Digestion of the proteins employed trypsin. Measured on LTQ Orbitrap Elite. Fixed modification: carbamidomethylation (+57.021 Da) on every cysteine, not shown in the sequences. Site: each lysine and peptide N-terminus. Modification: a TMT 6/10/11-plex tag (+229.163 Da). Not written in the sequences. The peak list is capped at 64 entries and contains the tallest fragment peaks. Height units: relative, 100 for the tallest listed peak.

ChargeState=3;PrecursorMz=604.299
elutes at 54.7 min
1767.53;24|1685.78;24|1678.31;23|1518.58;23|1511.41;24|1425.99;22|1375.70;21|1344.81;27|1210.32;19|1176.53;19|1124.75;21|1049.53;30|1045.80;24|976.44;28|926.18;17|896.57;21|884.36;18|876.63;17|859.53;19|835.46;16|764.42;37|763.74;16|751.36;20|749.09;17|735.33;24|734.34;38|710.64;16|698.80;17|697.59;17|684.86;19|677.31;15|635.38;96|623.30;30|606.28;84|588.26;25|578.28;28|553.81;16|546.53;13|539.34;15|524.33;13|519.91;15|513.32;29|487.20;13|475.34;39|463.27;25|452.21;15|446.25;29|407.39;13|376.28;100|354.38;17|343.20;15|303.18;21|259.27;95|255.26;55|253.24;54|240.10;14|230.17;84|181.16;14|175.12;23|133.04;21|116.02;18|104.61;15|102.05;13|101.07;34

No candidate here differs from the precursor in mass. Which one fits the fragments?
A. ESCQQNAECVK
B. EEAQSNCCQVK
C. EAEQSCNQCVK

Selected: A, ESCQQNAECVK.

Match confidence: firm
Annotation: 376.28 (y1); 635.38 (y3); 606.28 (b3); 230.17 (cleaved tag); 475.34 (y2); 734.34 (b4); 764.42 (y4); 101.07 (Q immonium); 446.25 (b2); 976.44 (b6); 578.28 (a3); 133.04 (C(cam) immonium); 1176.53 (b8); 835.46 (y5); 102.05 (E immonium)